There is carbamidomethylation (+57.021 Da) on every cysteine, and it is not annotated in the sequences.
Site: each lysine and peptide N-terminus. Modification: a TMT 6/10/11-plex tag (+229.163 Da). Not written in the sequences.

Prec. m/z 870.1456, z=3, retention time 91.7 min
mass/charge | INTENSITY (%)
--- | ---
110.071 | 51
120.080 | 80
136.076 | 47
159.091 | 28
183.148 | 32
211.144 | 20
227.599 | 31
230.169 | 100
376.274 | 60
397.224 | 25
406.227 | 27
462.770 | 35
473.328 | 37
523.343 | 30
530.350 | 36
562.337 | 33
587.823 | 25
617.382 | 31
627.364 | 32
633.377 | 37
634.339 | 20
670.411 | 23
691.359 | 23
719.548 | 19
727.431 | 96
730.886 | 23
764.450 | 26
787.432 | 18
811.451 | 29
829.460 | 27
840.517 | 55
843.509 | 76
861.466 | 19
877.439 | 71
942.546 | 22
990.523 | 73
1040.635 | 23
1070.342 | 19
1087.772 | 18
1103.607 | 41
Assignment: QEFGWIIPTLMGYPLAEGK (99%)
Calculated mass: 2607.4177 Da
Share of listed intensity explained: 45%
Bonds covered: 9 of 18
Source protein: Carboxylesterase 1D (Ces1d, Q8VCT4)
Residues: 352-370
Observed mass: 2607.415 Da
Order not shown by the fragments: Q1-F3, P8-Y13, P14-L15, E17-G18
Peak assignments: 120.080 (imm F), 136.076 (imm Y), 159.091 (imm W), 230.169 (whole tag), 376.274 (y1), 562.337 (y3), 633.377 (y4), 634.339 (b3), 691.359 (b4), 843.509 (y6), 877.439 (b5), 990.523 (b6), 1103.607 (b7)

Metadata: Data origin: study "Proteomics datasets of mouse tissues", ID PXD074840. Taxonomy: Mus musculus. Recorded for this sample: strain: C57BL/6N; sex: male and female mixed in TMT set. The enzyme used for digestion was trypsin. Spectra were recorded on Orbitrap Exploris 240 using HCD fragmentation.